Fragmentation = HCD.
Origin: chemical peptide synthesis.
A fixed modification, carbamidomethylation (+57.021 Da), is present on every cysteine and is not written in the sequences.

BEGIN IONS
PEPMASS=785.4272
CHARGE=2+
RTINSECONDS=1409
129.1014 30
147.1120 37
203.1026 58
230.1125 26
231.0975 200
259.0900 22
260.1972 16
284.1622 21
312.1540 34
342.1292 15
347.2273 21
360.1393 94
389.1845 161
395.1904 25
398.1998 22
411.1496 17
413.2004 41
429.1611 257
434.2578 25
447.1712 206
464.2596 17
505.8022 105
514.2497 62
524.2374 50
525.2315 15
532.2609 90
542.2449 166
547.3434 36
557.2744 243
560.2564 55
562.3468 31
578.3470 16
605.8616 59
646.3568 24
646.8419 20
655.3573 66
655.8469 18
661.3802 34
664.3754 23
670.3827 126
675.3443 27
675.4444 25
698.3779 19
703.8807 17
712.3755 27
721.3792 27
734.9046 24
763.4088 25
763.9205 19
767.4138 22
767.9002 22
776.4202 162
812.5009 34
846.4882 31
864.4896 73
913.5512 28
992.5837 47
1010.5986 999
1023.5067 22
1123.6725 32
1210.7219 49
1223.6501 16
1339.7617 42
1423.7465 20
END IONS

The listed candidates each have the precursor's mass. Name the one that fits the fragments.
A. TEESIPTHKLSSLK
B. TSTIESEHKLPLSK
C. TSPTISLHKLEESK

A, that is, TEESIPTHKLSSLK.

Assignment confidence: 99%
Ion assignments:
| m/z | ion |
|---|---|
| 1010.60 | y9 |
| 429.16 | b4-H2O |
| 447.17 | b4 |
| 231.10 | b2 |
| 542.24 | b5-H2O |
| 776.42 | parent-H2O++ |
| 670.38 | y12++ |
| 505.80 | y9++ |
| 360.14 | b3 |
| 532.26 | a5 |
| 605.86 | y11++ |
| 203.10 | a2 |
| 560.26 | b5 |
| 1210.72 | y11 |
| 992.58 | y9-H2O |
| 1339.76 | y12 |
| 147.11 | y1 |
| 547.34 | y5 |
| 661.38 | y12-H2O++ |
| 812.50 | y7 |
| 1123.67 | y10 |
| 562.35 | y10++ |
| 129.10 | y1-H2O |
| 913.55 | y8 |
| 712.38 | b13++ |
| 675.44 | y6 |
| 434.26 | y4 |
| 734.90 | y13++ |
| 664.38 | int(PTHKLS) |
| 1023.51 | b9 |
| 259.09 | int(EE) |
| 347.23 | y3 |
| 1423.75 | b13 |
| 464.26 | int(PTHK) |
| 260.20 | y2 |
| 342.13 | b3-H2O |